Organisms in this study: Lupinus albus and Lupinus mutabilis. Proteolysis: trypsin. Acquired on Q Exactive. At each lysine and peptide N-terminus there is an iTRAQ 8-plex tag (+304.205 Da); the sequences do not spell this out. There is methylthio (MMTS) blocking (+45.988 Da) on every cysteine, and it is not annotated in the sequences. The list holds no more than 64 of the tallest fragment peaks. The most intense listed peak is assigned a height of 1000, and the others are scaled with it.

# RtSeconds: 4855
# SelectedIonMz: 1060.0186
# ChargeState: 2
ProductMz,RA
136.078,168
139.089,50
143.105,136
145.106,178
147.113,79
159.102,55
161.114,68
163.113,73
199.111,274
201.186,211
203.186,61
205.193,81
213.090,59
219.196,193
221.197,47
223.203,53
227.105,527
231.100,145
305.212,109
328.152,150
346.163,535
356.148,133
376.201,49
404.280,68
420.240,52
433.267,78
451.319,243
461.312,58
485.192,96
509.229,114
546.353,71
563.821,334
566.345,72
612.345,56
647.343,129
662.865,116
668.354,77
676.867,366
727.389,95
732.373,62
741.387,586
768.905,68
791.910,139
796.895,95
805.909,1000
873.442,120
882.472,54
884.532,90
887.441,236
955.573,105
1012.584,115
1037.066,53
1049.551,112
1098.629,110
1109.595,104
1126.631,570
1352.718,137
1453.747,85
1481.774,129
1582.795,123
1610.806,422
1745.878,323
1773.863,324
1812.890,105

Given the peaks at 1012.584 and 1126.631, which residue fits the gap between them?
The residue matching the gap of 114.047 is asparagine (N), residue mass 114.043.

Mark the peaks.
mz,ion
346.16,y3
509.23,y4
461.31,b1
884.53,b4
955.57,b5
1012.58,b6
1126.63,b7
563.82,b7++
612.35,b8++
1352.72,b9
676.87,b9++
1481.77,b10
741.39,b10++
1610.81,b11
805.91,b11++
1773.86,b12
887.44,b12++
231.10,y2-H2O
328.15,y3-H2O
1109.60,b7-NH3
668.35,b9-NH3++
732.37,b10-H2O++
796.90,b11-H2O++
1745.88,a12
356.15,internal PEE
136.08,Y immonium
305.21,cleaved tag

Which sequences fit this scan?
1. RFYLAGNPEEEYPET [99%]

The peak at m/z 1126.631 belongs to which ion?
The ion at m/z 1126.631 is b7, corresponding to the first 7 residues (RFYLAGN), charge 1+.

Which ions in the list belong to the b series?
b1, b4, b5, b6, b7, b8, b9, b10, b11 and b12.

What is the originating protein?
Putative 11-S seed storage protein, plant (Lalb_Chr02g0152421, A0A6A4R015, Lupinus albus), residues 220 to 234 (other genes whose proteins hold it: 1).

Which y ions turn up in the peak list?
y3 and y4.